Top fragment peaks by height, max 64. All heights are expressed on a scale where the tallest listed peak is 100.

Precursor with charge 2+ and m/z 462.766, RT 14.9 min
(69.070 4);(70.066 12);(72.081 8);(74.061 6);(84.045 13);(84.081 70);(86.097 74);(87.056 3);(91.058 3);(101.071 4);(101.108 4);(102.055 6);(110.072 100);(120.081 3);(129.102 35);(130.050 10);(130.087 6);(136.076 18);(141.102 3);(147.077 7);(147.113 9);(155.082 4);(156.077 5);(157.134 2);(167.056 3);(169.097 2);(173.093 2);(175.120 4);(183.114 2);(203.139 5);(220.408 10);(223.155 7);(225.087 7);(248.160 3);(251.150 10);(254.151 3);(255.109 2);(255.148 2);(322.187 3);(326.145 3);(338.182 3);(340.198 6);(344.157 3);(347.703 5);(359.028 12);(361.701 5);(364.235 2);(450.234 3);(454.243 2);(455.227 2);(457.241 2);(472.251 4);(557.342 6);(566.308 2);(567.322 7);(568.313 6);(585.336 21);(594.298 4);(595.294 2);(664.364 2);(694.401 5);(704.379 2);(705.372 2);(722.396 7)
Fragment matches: y2 +IA at 203.139; y3 +H at 340.198; b5 at 472.251; b6 +L at 585.336; b7 +H at 722.396; b7^2 at 361.701; y3-18 at 322.187; b2-17 at 169.097; b5-18 at 454.243; b5-17 at 455.227; b6-18 at 567.322; b6-17 at 568.313; b7-18 at 704.379; b7-17 at 705.372; a1 at 101.108; a6 at 557.342; a7 at 694.401; int. TA-18 at 155.082; int. TA at 173.093; int. LH-28 at 223.155; int. LH at 251.150; int. GNTA at 344.157; int. LHI at 364.235; imm. T at 74.061; imm. K-17 at 84.081; imm. L/I at 86.097; imm. N at 87.056; imm. H at 110.072
Sequences that fit:
1) KGNTALHIA (about even, 40%)
Observed mass: 923.517 Da

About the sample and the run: The peptides come from proteins digested with trypsin. Which instrument and fragmentation? Q Exactive HF and HCD.